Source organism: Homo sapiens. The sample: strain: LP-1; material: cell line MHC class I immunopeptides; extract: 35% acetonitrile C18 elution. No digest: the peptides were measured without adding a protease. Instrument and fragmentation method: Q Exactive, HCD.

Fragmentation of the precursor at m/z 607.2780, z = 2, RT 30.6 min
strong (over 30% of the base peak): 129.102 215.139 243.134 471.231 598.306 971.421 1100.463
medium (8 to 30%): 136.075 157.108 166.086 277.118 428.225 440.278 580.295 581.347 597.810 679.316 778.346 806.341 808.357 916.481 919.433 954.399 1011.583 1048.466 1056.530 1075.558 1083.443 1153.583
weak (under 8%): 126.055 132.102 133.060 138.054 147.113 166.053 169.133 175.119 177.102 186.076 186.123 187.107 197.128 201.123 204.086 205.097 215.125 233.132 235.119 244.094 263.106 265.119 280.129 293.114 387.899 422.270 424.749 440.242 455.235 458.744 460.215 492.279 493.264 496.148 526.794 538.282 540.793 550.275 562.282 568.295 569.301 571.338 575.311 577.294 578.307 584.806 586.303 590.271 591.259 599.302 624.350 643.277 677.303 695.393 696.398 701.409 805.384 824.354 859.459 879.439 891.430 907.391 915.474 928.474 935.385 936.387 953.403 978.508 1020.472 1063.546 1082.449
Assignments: 971.421: y7 | 215.139: a2 | 243.134: b2 | 1100.463: y8 | 136.075: immonium Y | 166.086: y1 | 808.357: y6 | 1048.466: b8 | 954.399: y7-17 | 277.118: y2-18 | 919.433: b7 | 1083.443: y8-17 | 679.316: y5 | 1082.449: y8-18 | 244.094: int. NE | 953.403: y7-18 | 805.384: b6 | 1020.472: a8 | 265.119: int. EY-28 | 460.215: b7^2 | 891.430: a7 | 293.114: int. EY
Rank 1: IEYERNNEF
Confidence: secure
Also possible: none
Modified residues: none; Theoretical neutral mass: 1212.5411 Da; Precursor mass error: +0.3 ppm; Cleavages seen: 7 of 8; Taxon: Homo sapiens